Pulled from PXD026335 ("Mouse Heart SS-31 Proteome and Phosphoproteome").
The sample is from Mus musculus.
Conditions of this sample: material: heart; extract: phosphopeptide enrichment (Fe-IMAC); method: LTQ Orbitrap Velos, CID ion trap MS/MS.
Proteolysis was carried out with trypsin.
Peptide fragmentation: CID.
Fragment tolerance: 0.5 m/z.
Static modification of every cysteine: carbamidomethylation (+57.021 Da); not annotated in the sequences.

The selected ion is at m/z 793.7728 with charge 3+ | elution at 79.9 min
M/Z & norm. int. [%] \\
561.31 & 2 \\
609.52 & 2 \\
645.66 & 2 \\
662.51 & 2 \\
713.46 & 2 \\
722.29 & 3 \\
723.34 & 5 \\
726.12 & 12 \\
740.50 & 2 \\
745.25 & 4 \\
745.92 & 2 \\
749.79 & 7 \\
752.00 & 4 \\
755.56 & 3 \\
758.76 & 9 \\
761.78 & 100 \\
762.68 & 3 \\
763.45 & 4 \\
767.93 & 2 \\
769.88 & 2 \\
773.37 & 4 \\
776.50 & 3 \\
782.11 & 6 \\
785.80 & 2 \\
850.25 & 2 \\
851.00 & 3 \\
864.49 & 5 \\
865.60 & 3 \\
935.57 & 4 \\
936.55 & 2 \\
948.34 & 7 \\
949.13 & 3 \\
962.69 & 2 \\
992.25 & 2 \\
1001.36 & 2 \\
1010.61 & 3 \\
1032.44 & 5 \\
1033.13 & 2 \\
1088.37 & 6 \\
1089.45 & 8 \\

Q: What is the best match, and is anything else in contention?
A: TTGGPAPVVRPAIAGVATTTSLRAD - almost certain, 99%

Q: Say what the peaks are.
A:
726.12  b23^3
758.76  b17^2
1089.45  y23^2
948.34  y19^2
1088.37  b23^2
864.49  y8
763.45  y7
935.57  y9
865.60  y8+i
662.51  y6

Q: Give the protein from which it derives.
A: Nascent polypeptide-associated complex subunit alpha, muscle-specific form (Naca, P70670), residues 540 to 564.

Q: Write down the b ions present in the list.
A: b17 and b23.

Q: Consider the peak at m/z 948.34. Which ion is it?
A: The identity of the m/z 948.34 peak is y19^2: the last 19 residues (PVVRPAIAGVATTTSLRAD), charge 2+.